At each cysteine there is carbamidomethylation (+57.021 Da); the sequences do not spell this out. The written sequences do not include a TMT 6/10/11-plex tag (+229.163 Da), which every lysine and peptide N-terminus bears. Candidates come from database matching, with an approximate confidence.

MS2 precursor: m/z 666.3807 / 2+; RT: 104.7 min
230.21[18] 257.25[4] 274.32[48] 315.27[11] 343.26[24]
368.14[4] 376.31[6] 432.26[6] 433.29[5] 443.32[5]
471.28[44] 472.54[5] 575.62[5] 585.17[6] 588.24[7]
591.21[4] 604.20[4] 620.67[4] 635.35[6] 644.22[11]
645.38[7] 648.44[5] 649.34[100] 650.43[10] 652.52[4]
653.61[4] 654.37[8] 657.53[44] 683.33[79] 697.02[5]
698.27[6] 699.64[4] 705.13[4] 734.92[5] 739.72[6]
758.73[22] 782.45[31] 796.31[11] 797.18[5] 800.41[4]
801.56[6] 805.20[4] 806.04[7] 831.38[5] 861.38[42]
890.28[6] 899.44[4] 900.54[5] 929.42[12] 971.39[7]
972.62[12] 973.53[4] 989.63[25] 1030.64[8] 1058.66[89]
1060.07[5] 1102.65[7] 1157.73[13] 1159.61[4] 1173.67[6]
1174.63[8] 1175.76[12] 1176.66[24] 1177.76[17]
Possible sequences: {"LQPDVFEVR": "high"}
Elemental formula: C58[13C]4H99N14[15N]O17
Theoretical neutral mass: 1330.7448 Da
Mass error: +1.5 ppm
Explained intensity: 64%
Cleavages seen: 7 of 8
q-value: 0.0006
Species: Paratrimastix pyriformis
Observed mass: 1330.747 Da
Residues the ladder does not order: P3-D4
Fragment ions:
  274.32 y2+
  649.34 y5+
  861.38 y7+
  989.63 y8+
  343.26 b1+
  471.28 b2+
  683.33 b4+
  782.45 b5+
  929.42 b6+
  1058.66 b7+
  1157.73 b8+
  257.25 y2-NH3+
  315.27 a1+
  443.32 a2+
  1030.64 a7+
  657.53 precursor-H2O++
  650.43 y5+ M+1

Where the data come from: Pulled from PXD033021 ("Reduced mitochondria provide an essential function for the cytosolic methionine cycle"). This sample is of Paratrimastix pyriformis origin. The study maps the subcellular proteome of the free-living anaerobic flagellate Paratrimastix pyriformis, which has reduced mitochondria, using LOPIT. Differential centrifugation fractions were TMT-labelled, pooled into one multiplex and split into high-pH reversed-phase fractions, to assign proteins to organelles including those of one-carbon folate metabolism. Experimental condition: material: cells; tmt channels: differential centrifugation subcellular fractions (LOPIT). Protease used: trypsin. Note that the data were acquired on Orbitrap Fusion with CID fragmentation. Low-resolution MS/MS; allow 0.5 m/z on fragment masses.